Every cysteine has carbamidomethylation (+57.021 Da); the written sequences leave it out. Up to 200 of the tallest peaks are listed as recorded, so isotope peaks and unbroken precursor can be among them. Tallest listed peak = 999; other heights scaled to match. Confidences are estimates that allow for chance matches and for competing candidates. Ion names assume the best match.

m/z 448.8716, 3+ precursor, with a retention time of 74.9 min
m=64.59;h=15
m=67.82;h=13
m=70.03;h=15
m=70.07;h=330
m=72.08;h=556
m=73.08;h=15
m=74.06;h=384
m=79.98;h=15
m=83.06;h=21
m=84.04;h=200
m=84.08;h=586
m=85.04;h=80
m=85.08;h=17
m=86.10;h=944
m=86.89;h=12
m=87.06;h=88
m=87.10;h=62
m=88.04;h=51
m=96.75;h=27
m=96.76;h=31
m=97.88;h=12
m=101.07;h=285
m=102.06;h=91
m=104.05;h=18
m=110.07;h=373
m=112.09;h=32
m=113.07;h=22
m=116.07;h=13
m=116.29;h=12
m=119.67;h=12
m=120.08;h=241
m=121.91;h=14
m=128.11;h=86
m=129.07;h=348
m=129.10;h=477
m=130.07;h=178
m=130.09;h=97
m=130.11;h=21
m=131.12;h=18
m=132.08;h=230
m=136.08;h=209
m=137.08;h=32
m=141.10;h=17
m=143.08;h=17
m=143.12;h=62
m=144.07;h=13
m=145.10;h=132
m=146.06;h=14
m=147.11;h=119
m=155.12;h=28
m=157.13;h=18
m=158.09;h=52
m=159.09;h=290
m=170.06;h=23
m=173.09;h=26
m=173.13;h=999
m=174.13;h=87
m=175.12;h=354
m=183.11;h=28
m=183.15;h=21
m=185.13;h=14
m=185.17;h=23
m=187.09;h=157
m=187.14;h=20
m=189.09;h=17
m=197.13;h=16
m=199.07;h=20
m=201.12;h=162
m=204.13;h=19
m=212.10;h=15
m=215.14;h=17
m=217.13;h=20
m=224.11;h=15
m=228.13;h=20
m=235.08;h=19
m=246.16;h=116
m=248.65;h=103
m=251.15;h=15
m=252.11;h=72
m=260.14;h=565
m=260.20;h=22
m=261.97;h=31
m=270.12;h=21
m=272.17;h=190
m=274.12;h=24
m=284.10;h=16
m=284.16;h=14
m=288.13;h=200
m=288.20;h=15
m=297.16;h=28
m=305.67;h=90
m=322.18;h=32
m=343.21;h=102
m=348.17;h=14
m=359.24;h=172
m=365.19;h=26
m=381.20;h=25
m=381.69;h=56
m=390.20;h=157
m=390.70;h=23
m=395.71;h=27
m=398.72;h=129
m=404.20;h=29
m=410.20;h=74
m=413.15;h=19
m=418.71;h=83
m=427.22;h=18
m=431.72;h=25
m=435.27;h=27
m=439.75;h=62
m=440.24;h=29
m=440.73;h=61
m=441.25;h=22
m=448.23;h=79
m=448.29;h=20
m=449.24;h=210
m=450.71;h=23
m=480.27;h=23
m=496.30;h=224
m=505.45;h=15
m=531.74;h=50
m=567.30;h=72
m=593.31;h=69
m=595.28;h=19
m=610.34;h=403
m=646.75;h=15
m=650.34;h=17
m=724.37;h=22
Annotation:
70.07 imm(P)
72.08 imm(V)
73.08 imm(V) isotope
74.06 a1+
84.04 imm(E-H2O)
88.04 imm(D)
102.06 imm(E)
104.05 imm(M)
110.07 imm(H)
112.09 imm(R-NH3)
158.09 y1-NH3+
159.09 imm(W)
173.13 a2+
174.13 a2+ isotope
175.12 y1+
183.11 b2-H2O+
201.12 b2+
272.17 y2+
284.16 y5++
343.21 y3+
418.71 y7-CH4SO++
450.71 y7++
480.27 y4+
567.30 y5+
650.34 y6-CH4SO+
Potential peptides:
  TVEDWM[+15.9949]SHAPR (very high)
Modified residues: oxidation on M6
Chemical formula: C57H85N17O19S
Theoretical neutral mass: 1343.5928 Da
Precursor error: +0.1 ppm
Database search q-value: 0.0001
Protein: Glycosyl hydrolase family 13 catalytic domain-containing protein (TRIADDRAFT_52838, B3RKN9)
Protein positions: 397-407

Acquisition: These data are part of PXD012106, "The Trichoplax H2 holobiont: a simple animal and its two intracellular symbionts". The biological source of the sample is Trichoplax sp. H2. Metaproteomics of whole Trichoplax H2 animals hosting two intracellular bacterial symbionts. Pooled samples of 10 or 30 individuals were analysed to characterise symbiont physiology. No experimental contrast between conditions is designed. Sample details: material: whole animals. Protease used: trypsin. Recorded with HCD fragmentation (instrument: Q Exactive).